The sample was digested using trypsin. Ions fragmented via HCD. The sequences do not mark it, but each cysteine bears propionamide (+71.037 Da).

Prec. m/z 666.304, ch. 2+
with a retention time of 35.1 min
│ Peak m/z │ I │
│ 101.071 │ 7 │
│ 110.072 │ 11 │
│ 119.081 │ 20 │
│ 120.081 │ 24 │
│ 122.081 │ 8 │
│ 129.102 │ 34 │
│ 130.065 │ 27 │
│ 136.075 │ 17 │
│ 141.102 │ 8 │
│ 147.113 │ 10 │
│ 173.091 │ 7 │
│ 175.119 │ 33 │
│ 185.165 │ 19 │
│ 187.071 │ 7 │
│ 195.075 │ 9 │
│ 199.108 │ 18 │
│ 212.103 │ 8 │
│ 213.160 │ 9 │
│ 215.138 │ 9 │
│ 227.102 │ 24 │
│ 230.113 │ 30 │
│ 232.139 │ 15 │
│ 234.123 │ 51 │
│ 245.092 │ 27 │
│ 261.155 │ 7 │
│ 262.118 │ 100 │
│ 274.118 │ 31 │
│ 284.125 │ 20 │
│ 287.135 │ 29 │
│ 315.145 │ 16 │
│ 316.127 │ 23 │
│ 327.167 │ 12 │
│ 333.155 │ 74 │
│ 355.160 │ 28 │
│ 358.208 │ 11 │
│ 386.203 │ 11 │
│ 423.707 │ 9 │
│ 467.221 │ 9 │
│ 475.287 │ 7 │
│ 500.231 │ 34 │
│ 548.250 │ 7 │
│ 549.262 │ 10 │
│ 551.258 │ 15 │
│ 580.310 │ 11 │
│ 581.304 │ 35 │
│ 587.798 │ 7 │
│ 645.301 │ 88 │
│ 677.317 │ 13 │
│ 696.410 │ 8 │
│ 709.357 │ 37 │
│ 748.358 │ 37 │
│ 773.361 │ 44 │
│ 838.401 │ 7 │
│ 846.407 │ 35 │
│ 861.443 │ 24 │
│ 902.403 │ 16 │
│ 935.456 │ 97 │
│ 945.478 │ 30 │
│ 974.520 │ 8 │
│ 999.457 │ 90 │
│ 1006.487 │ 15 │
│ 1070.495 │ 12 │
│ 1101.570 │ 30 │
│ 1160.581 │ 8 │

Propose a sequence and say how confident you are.
NFAPEGAPPM[+15.9949]ER
P(correct): 0.99

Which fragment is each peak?
262.118 b2 | 935.456 y9-CH4SO | 999.457 y9 | 645.301 y5 | 333.155 b3 | 234.123 a2 | 773.361 y7 | 581.304 y5-CH4SO | 500.231 y9^2 | 175.119 y1 | 287.135 y2-NH3 | 355.160 int. APEG | 245.092 b2-NH3 | 120.081 F immonium | 227.102 int. PE | 316.127 b3-NH3 | 284.125 int. PEG | 199.108 int. PE-CO | 315.145 b3-H2O | 902.403 y8 | 1070.495 y10 | 549.262 int. PEGAPP | 187.071 int. EG | 548.250 y4 | 838.401 y8-CH4SO

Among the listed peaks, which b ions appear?
b2 and b3.